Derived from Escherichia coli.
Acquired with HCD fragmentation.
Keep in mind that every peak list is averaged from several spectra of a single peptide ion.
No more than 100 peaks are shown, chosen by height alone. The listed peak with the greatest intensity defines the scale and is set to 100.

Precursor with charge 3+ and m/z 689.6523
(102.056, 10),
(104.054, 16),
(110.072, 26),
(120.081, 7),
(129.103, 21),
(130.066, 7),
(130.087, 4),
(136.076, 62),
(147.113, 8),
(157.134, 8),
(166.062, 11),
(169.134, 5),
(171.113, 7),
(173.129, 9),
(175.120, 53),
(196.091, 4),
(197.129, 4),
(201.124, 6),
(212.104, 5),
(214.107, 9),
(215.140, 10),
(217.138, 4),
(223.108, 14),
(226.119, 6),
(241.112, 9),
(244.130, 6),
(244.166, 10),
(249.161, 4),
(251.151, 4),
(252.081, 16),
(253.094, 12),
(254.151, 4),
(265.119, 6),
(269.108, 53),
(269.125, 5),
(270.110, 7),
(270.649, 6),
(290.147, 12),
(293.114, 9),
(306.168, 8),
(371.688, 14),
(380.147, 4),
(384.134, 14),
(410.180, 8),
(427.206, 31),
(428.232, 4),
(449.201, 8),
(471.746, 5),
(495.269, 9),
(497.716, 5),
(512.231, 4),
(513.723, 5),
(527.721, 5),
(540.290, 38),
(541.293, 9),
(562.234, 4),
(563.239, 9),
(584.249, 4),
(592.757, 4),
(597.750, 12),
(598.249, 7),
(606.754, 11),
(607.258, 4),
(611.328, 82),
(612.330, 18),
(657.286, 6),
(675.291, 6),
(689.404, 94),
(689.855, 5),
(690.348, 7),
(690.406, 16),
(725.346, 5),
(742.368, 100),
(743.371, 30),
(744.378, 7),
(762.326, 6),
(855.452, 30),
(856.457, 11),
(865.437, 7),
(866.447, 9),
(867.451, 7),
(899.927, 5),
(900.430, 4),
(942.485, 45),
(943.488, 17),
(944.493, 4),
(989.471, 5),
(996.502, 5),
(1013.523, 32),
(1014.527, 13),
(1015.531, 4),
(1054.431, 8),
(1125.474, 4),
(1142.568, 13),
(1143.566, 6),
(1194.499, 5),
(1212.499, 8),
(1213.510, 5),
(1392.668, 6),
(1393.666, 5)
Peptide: MHDKYSYEASLMALHDR (0.99)
Modifications: none
Chemical formula: C89H135N25O28S2
Monoisotopic mass: 2065.9350 Da
Annotated peaks: y1 = 175.120, y2 = 290.147, y3 = 427.206, y3²⁺ = 214.107, y4 = 540.290, y4²⁺ = 270.649, y5 = 611.328, y5²⁺ = 306.168, y6 = 742.368, y6²⁺ = 371.688, y7 = 855.452, y7²⁺ = 428.232, y8 = 942.485, y8²⁺ = 471.746, y9 = 1013.523, y10 = 1142.568, y12 = 1392.668, y15²⁺ = 899.927, b2 = 269.108, b3 = 384.134, b4 = 512.231, b5 = 675.291, b6 = 762.326, b8 = 1054.431, b8²⁺ = 527.721, b9 = 1125.474, b9²⁺ = 563.239, b10 = 1212.499, b10²⁺ = 606.754, y3-NH3 = 410.180, y6-NH3 = 725.346, y9-NH3 = 996.502, b5-H2O = 657.286, b10-H2O = 1194.499, b10-H2O²⁺ = 597.750, a2 = 241.112, SL-CO internal = 173.129, SL internal = 201.124, DK internal = 244.130, LH internal = 251.151, HD internal = 253.094, YE-CO internal = 265.119, YE internal = 293.114, SYE internal = 380.147, immonium E = 102.056, immonium M = 104.054, immonium H = 110.072, immonium Y = 136.076, b2 iso1 = 270.110, y4 iso1 = 541.293, b10-H2O²⁺ iso1 = 598.249, b10²⁺ iso1 = 607.258, y5 iso1 = 612.330, y6 iso1 = 743.371, y6 iso2 = 744.378, y7 iso1 = 856.457, y15²⁺ iso1 = 900.430, y8 iso1 = 943.488, y8 iso2 = 944.493, y9 iso1 = 1014.527, y9 iso2 = 1015.531, y10 iso1 = 1143.566, b10 iso1 = 1213.510, y12 iso1 = 1393.666